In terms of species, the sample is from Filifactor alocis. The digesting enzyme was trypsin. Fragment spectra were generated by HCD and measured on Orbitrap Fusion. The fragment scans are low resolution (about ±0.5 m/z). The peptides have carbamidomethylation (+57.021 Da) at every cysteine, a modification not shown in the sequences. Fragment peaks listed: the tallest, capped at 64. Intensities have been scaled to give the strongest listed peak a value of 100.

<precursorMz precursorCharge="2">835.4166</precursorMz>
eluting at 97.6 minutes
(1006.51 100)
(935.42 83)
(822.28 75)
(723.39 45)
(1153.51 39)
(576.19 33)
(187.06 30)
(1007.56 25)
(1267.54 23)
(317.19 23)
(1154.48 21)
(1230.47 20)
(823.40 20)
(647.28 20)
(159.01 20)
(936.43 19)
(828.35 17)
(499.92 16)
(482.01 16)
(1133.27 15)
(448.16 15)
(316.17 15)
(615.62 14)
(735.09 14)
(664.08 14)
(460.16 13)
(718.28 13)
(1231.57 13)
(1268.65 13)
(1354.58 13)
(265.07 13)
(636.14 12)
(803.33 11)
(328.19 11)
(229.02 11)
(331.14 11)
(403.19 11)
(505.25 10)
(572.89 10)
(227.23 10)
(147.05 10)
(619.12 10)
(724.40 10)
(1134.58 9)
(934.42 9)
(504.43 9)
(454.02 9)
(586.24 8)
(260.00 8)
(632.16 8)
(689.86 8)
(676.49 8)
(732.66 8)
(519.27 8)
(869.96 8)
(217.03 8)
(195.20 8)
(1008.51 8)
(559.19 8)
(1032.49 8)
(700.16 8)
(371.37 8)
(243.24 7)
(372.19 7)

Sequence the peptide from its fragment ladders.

The precursor at m/z 835.4166 with charge 2+ has a neutral mass of 1668.819 Da.

The y series goes from the C-terminus, and its starting value is water plus a proton (19.018):
y1 147.05: +128.03 = K/Q
y2 260.00: +112.95 = L/I
y3 317.19: +57.19 = G
y4 448.16: +130.97 = M
y5 519.27: +71.11 = A
y6 576.19: +56.92 = G
y7 723.39: +147.20 = F
y8 822.28: +98.89 = V
y9 935.42: +113.14 = L/I
y10 1006.51: +71.09 = A
y11 1153.51: +147.00 = F
y12 1267.54: +114.03 = N
y13 1354.58: +87.04 = S
Between the last y ion and the whole peptide (MH+): 315.25 = possibly E + W (order not shown)

Stepping through the b ions from the N-terminus, beginning from a proton (1.007):
b 187.06: +186.05 = possibly W, or A + D, or E + G, or S + V (order not shown)
b 316.17: +129.11 = E
b 403.19: +87.02 = S
b 664.08: +260.89 = possibly C(+57.02) + T, or F + N, or M(+15.99) + N (order not shown)
b 735.09: +71.01 = A

These singly charged ions give only part of the sequence: <gap 186.05>ESNFALVFGAMGL(K/Q). L is written for L/I.

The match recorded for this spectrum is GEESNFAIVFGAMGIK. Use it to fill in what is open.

186.05: GE, 186.064 by calculation
The whole peptide comes to 1668.818 Da, against 1668.819 measured.

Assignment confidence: 99%
Marked peaks: 1006.51 is y10+, 935.42 is y9+, 822.28 is y8+, 723.39 is y7+, 1153.51 is y11+, 576.19 is y6+, 187.06 is b2+, 1007.56 is y10+ M+1, 1267.54 is y12+, 317.19 is y3+, 1154.48 is y11+ M+1, 823.40 is y8+ M+1, 647.28 is b6-NH3+, 159.01 is a2+, 936.43 is y9+ M+1, 499.92 is b5-NH3+, 1133.27 is b11-H2O+, 448.16 is y4+, 316.17 is b3+, 735.09 is b7+, 664.08 is b6+, 718.28 is b7-NH3+, 1268.65 is y12+ M+1, 1354.58 is y13+, 636.14 is a6+, 403.19 is b4+, 147.05 is y1+, 724.40 is y7+ M+1, 260.00 is y2+, 519.27 is y5+, 559.19 is y6-NH3+, 243.24 is y2-NH3+